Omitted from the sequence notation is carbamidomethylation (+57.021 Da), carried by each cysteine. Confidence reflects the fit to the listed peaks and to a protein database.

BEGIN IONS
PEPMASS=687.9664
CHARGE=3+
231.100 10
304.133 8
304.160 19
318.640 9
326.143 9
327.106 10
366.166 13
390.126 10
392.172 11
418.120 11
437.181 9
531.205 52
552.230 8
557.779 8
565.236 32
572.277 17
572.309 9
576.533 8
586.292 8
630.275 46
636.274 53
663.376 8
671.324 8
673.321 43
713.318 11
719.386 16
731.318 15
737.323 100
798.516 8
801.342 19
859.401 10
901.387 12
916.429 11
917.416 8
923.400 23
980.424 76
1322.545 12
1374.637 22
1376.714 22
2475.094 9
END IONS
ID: PCCIVTSTYGWTANM[Oxidation]ER, probability 0.99
Calculated monoisotopic mass: 2060.8754 Da
Matched intensity: 68%
Measured neutral mass: 2060.877 Da
Explained peaks: 304.160 -> y2+; 318.640 -> y5++; 390.126 -> a3+; 418.120 -> b3+; 531.205 -> b4+; 565.236 -> y4+; 572.277 -> y5-CH4SO+; 630.275 -> b5+; 636.274 -> y5+; 673.321 -> y6-CH4SO+; 731.318 -> b6+; 737.323 -> y6+; 859.401 -> y7-CH4SO+; 901.387 -> b8-H2O+; 916.429 -> y8-CH4SO+; 923.400 -> y7+; 980.424 -> y8+

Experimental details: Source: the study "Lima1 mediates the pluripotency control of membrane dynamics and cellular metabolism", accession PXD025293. The specimen is from Mus musculus. Conditions of this sample: treatment: proximity-dependent biotinylation of Lima1 interactors; extract: anti-biotin antibody enrichment of biotinylated peptides. The protein sample was treated with trypsin for digestion. Note that the instrument was timsTOF Pro. Processing: isotope clusters collapsed and converted to charge 1; other peaks left as measured.